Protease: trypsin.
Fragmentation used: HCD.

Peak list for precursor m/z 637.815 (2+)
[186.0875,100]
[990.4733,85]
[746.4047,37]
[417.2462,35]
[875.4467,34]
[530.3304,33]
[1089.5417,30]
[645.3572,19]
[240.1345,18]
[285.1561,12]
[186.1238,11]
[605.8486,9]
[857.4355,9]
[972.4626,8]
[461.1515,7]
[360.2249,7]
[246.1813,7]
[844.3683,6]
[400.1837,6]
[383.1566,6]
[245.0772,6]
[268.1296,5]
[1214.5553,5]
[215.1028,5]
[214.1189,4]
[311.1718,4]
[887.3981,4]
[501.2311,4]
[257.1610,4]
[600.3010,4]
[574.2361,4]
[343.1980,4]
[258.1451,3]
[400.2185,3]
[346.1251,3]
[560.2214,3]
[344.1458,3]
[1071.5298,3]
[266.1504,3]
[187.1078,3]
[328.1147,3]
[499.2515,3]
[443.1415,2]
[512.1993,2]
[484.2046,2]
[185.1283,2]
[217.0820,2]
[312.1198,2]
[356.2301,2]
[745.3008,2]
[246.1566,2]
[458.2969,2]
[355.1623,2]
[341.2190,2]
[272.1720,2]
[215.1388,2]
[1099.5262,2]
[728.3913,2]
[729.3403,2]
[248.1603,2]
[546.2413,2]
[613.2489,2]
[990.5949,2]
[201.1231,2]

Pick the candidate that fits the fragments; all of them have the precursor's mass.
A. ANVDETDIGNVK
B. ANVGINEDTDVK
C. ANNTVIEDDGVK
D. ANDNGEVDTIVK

Answer: A
b and y ions with a match: 13 for A, 5 for B, 3 for C and 3 for D.

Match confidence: 0.99
Fragment ions:
186.09	b2
186.12	internal NV-28
187.11	internal VD-28
214.12	internal NV
215.10	internal VD
217.08	internal TD
245.08	internal DE
246.18	y2
257.16	a3
268.13	b3-17
285.16	b3
328.11	internal DET-18
343.20	y3-17
344.15	internal VDE
346.13	internal DET
360.22	y3
383.16	b4-17
400.18	b4
400.22	y4-17
417.25	y4
461.15	internal DETD
512.20	b5-17
530.33	y5
613.25	b6-17
645.36	y6
728.39	y7-18
745.30	b7
746.40	y7
857.44	y8-18
875.45	y8
972.46	y9-18
990.47	y9
1071.53	y10-18
1089.54	y10